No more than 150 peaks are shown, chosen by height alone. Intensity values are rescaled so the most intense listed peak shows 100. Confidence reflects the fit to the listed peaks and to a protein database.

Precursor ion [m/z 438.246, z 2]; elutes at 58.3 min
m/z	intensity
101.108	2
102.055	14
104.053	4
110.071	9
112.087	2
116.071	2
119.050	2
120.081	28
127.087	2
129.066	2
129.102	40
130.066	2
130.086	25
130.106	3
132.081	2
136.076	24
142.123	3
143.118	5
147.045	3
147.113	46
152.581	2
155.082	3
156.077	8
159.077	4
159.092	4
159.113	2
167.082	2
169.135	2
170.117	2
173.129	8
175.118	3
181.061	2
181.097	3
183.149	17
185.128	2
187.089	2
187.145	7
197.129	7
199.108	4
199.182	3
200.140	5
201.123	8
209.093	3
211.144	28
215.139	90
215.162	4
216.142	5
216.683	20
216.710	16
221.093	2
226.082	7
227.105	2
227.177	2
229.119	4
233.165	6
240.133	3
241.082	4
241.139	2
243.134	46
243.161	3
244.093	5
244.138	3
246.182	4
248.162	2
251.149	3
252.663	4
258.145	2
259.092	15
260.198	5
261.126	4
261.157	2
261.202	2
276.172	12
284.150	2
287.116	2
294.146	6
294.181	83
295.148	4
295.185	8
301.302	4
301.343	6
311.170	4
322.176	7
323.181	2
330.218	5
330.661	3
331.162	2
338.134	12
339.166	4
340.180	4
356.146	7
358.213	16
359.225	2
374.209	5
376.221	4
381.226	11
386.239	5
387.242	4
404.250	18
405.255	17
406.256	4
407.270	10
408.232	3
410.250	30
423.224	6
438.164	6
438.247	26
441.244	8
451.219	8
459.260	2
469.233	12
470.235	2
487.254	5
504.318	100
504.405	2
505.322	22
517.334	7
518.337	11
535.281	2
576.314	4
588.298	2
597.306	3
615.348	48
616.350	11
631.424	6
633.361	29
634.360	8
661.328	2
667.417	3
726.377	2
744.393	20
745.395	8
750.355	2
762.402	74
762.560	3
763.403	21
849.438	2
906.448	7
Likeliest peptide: IEEPLFK (confidence 99%)
Modifications: none | Molecular formula: C42H66N8O12 | Calculated monoisotopic mass: 874.4800 Da | Backbone bonds with an ion: 6 of 6 | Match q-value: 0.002 | Order taken from the database: none
Annotated peaks: 101.108 -> imm. K, 102.055 -> imm. E, 120.081 -> imm. F, 129.102 -> y1-H2O, 130.086 -> y1-NH3, 130.106 -> y1-H2O iso1, 147.113 -> y1, 183.149 -> internal PL-CO, 211.144 -> internal PL, 215.139 -> a2, 216.142 -> a2 iso1, 241.082 -> internal EE-H2O, 243.134 -> b2, 244.138 -> b2 iso1, 252.663 -> y4++, 259.092 -> internal EE, 276.172 -> y2-H2O, 294.181 -> y2, 295.185 -> y2 iso1, 338.134 -> internal EEP-H2O, 356.146 -> internal EEP, 358.213 -> internal PLF, 438.247 -> p++, 451.219 -> b4-H2O, 469.233 -> b4, 470.235 -> b4 iso1, 487.254 -> internal EPLF, 504.318 -> y4, 505.322 -> y4 iso1, 615.348 -> y5-H2O, 616.350 -> y5-H2O iso1, 633.361 -> y5, 634.360 -> y5 iso1, 744.393 -> y6-H2O, 745.395 -> y6-H2O iso1, 762.402 -> y6, 763.403 -> y6 iso1

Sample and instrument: The sample material stems from Mus musculus. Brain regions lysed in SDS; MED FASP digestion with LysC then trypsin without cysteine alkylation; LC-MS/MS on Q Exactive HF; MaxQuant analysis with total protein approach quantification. The sample: strain: C57BL/10J; extract: SDS lysate, MED FASP LysC and trypsin digest. Peptides were generated by digestion with trypsin. Run on Q Exactive HF, fragmented with HCD.